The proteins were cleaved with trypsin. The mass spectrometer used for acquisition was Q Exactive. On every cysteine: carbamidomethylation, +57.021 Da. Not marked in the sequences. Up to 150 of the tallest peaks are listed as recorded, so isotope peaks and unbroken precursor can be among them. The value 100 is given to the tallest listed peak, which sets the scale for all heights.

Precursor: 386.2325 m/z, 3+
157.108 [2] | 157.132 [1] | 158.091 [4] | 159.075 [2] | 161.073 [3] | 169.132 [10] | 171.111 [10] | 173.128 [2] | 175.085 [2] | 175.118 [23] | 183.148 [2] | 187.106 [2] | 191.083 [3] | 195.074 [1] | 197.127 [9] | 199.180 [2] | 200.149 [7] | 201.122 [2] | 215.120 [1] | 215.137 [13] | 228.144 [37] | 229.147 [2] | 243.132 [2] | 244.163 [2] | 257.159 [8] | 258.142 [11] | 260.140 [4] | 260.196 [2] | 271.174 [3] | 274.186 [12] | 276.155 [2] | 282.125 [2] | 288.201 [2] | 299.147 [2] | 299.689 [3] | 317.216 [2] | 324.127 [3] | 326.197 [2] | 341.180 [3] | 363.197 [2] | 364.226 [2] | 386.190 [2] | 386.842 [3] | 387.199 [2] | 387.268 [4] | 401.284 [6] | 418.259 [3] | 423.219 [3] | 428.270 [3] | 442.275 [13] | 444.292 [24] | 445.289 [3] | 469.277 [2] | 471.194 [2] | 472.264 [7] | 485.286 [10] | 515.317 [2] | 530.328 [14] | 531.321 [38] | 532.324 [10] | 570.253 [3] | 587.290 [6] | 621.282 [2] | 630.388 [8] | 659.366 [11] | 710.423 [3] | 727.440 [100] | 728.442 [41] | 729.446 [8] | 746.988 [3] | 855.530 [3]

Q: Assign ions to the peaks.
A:
175.118,y1 +R
274.186,y2 +V
444.292,y4 +GI
531.321,y5 +S
630.388,y6 +V
727.440,y7 +P
364.226,y7^2+
855.530,y8 +K
428.270,y8^2+
171.111,b2 +LG
157.108,y1-18
158.091,y1-17
257.159,y2-17
169.132,internal PV-28
187.106,internal VS
197.127,internal PV
258.142,internal SGI
260.140,internal MK
341.180,internal PVSG
532.324,y5 13C
728.442,y7 13C
729.446,y7 13C2

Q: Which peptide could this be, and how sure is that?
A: LGMKPVSGIVR
How sure: 0.99

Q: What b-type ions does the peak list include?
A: b2.

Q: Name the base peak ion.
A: Assignment for m/z 727.440: y7, i.e. the last 7 residues (PVSGIVR), charge 1+.

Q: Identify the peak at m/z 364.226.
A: The signal at m/z 364.226 corresponds to y7^2+, namely the last 7 residues (PVSGIVR), charge 2+.